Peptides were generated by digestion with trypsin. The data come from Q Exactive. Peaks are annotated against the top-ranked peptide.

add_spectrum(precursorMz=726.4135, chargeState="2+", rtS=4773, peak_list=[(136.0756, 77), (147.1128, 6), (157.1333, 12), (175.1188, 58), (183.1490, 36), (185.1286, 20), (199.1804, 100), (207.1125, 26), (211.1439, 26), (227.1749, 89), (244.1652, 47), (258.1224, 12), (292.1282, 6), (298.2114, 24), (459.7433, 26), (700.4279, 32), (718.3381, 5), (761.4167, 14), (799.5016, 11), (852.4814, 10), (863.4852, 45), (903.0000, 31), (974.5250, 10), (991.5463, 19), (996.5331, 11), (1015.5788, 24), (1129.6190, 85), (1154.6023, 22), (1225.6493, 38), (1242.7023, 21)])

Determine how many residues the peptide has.
Residue count: 12.

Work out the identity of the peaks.
y1 +K (147.1128); y2 +P (244.1652); y6 (700.4279); y7 +Y (863.4852); y8 +Q (991.5463); y9 +Y (1154.6023); y10 +A (1225.6493); b2 +LL (227.1749); b3 +A (298.2114); y8-NH3 (974.5250); a2 (199.1804); LA-CO internal (157.1333); LP-CO internal (183.1490); LA internal (185.1286); LP internal (211.1439); YQ internal (292.1282); immonium Y (136.0756)

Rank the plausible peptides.
LLAYQYLQ[+0.9840]TLPK
How sure: fairly high, 95%

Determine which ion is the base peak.
You are looking at a2 at m/z 199.1804, which corresponds to the first 2 residues (LL), charge 1+, minus CO.

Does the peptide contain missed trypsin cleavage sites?
There are none.

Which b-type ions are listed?
b2 and b3.

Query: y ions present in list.
y1, y2, y6, y7, y8, y9 and y10.